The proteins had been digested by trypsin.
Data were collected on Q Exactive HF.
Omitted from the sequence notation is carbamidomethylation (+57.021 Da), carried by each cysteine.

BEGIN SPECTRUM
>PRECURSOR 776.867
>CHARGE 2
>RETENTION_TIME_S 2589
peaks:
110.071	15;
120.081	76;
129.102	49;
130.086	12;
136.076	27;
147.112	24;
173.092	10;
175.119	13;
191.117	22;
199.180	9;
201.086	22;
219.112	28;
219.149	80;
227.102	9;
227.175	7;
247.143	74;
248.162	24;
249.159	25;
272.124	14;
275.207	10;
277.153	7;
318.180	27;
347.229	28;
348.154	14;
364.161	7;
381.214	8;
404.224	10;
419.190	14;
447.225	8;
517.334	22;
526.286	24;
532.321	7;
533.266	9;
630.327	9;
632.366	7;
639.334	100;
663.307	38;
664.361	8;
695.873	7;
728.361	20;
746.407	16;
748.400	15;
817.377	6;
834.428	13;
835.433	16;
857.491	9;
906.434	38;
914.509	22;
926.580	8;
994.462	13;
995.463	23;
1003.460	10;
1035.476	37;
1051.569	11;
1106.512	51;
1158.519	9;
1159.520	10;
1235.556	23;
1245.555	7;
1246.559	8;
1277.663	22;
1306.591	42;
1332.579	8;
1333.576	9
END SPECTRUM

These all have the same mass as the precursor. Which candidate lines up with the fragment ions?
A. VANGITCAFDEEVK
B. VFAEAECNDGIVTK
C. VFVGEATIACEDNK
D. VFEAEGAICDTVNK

VFAEAECNDGIVTK, choice B. In terms of matched b and y ions, the counts are 1 for A, 14 for B, 3 for C and 5 for D.

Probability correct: 99%
Interpreted peaks:
147.112  y1
248.162  y2
347.229  y3
517.334  y5
632.366  y6
746.407  y7
906.434  y8
1035.476  y9
1106.512  y10
1235.556  y11
1306.591  y12
247.143  b2
318.180  b3
447.225  b4
129.102  y1-H2O
130.086  y1-NH3
219.149  a2
173.092  int(AE-CO)
191.117  int(FA-CO)
201.086  int(AE)
219.112  int(FA)
272.124  int(AEA)
348.154  int(FAE)
419.190  int(FAEA)
120.081  F immonium
Likely interfering peptide: YLPEHGPLDAWKK [z=2] - y2 275.207, b2 277.153, y4 532.321, y7 857.491, y8 914.509, y9 1051.569, y11 1277.663